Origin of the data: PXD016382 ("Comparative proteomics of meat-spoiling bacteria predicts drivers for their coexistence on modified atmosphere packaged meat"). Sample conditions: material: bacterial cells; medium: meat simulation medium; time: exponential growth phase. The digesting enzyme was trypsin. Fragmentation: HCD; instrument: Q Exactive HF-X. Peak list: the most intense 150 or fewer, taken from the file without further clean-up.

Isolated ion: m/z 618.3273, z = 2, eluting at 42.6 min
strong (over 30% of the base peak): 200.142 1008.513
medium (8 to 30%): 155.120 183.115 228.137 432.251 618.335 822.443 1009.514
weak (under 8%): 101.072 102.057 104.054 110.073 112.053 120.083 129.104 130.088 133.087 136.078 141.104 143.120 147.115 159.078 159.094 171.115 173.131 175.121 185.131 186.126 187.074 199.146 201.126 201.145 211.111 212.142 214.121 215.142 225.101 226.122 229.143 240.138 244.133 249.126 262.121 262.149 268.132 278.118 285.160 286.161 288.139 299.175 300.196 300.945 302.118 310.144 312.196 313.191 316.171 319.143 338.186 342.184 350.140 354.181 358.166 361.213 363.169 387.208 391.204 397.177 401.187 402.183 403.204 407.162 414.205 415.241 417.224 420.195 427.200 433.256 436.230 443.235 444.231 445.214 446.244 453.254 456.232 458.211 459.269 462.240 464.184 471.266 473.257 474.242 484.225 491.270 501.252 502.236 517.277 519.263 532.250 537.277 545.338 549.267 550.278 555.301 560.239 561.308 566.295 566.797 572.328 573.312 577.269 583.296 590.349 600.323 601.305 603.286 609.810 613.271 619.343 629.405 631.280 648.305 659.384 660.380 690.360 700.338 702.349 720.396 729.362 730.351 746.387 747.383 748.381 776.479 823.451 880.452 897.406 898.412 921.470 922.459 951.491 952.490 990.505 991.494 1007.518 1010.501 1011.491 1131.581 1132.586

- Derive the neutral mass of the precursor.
  That works out to 1234.640 Da: (m/z − 1.00728) × 2.

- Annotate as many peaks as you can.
  147.115 (y1); 361.213 (y3); 432.251 (y4); 545.338 (y5); 659.384 (y6); 822.443 (y7); 951.491 (y8); 1008.513 (y9); 561.308 (y10^2); 228.137 (b2); 285.160 (b3); 414.205 (b4); 577.269 (b5); 129.104 (y1-H2O); 130.088 (y1-NH3); 244.133 (y2-H2O); 990.505 (y9-H2O); 991.494 (y9-NH3); 211.111 (b2-NH3); 268.132 (b3-NH3); 397.177 (b4-NH3); 560.239 (b5-NH3); 200.142 (a2); 609.810 (prec-NH3^2); 143.120 (internal IG-CO); 159.078 (internal GE-CO); 171.115 (internal IG); 185.131 (internal LA); 187.074 (internal GE); 278.118 (internal YN); 299.175 (internal NLA); 350.140 (internal GEY); 391.204 (internal YNL); 407.162 (internal EYN); 462.240 (internal YNLA); 464.184 (internal GEYN); 102.057 (Imm-E); 136.078 (Imm-Y); 201.145 (a2 isotope); 229.143 (b2 isotope); 286.161 (b3 isotope); 433.256 (y4 isotope); 823.451 (y7 isotope); 952.490 (y8 isotope); 1009.514 (y9 isotope)

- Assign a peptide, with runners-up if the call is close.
    NIGEYNLAVDK (prob. 99%)

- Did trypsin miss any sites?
  The peptide contains none.

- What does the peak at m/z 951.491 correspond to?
  The peak at m/z 951.491 is the ion y8, which here means the last 8 residues (EYNLAVDK), charge 1+.

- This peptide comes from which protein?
  Cell division protein FtsK (C122C_1812, A0ABP2B2X2, Leuconostoc gasicomitatum), residues 549 to 559 (shared; other genes: 1).

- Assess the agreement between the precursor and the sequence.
  By calculation the m/z is 618.3170, which means an error of +16.7 ppm.